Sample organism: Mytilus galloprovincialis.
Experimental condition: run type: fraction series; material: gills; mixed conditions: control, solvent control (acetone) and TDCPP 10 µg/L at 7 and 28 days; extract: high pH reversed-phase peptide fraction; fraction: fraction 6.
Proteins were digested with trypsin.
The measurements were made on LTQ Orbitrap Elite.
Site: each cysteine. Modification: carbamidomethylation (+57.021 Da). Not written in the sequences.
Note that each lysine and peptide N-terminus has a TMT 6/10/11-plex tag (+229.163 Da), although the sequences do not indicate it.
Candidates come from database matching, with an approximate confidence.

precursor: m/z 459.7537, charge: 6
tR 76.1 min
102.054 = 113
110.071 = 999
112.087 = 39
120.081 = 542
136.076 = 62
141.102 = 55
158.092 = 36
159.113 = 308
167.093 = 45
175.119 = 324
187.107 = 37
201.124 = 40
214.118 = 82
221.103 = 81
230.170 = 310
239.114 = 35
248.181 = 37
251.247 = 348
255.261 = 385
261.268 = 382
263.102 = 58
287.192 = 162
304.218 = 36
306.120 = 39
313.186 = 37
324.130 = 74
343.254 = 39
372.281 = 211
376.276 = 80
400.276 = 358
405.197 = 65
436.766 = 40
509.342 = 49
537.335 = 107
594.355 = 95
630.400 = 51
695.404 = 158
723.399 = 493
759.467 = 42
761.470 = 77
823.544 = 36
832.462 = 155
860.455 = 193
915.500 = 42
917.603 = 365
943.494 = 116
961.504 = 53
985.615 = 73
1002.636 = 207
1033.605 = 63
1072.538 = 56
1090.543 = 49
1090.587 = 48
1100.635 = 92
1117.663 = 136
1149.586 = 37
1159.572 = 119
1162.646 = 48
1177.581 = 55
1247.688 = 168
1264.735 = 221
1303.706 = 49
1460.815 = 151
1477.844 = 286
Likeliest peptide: GIHGEHTESVGGVFDISNKRR (prob. 0.99)
Modified residues: only the fixed ones; Taxon: Mytilus galloprovincialis; Observed mass: 2752.479 Da
Peak assignments: 102.05 [immonium E], 110.07 [immonium H], 112.09 [immonium R-NH3], 120.08 [immonium F], 158.09 [y1-NH3], 159.11 [int. SV-CO], 175.12 [y1], 187.11 [int. SV], 201.12 [int. IS], 214.12 [int. VGG], 221.10 [int. HT-H2O], 230.17 [intact tag], 239.11 [int. HT], 263.10 [int. FD], 287.19 [b1], 306.12 [int. HGE-H2O], 313.19 [int. VGGV], 324.13 [int. HGE], 372.28 [a2], 400.28 [b2], 436.77 [y5-NH3(2+)], 509.34 [a3], 537.34 [b3], 594.36 [b4], 695.40 [a5], 723.40 [b5], 832.46 [a6], 860.46 [b6], 943.49 [b7-H2O], 961.50 [b7], 985.62 [y6-NH3], 1002.64 [y6], 1072.54 [b8-H2O], 1090.54 [b8], 1100.64 [y7-NH3], 1117.66 [y7], 1149.59 [a9], 1159.57 [b9-H2O], 1177.58 [b9], 1264.74 [y8], 1460.82 [y11-NH3], 1477.84 [y11]